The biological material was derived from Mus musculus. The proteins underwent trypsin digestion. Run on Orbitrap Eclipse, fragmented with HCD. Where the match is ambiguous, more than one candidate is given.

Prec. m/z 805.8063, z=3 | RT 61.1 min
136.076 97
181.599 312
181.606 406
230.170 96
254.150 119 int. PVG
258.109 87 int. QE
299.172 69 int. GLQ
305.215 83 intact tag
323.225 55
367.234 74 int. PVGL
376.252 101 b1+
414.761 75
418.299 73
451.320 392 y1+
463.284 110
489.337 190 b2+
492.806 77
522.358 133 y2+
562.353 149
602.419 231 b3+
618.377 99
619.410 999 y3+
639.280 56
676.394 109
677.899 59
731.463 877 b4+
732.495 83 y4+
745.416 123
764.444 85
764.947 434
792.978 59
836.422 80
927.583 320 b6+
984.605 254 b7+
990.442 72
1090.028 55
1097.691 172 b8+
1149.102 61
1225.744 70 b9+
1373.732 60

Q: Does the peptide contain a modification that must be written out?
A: Yes. What should be reported: a TMTpro tag on the N-terminus and a TMTpro tag on K17.

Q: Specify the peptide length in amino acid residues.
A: Residue count: 17.

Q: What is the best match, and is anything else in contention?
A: [TMTpro]-AILEPVGLQEEAELPAK[TMTpro] [0.99]

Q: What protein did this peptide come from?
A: Outer kinetochore KNL1 complex subunit ZWINT (Zwint, Q9CQU5), residues 27 to 43.

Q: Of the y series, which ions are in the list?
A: y1, y2, y3 and y4.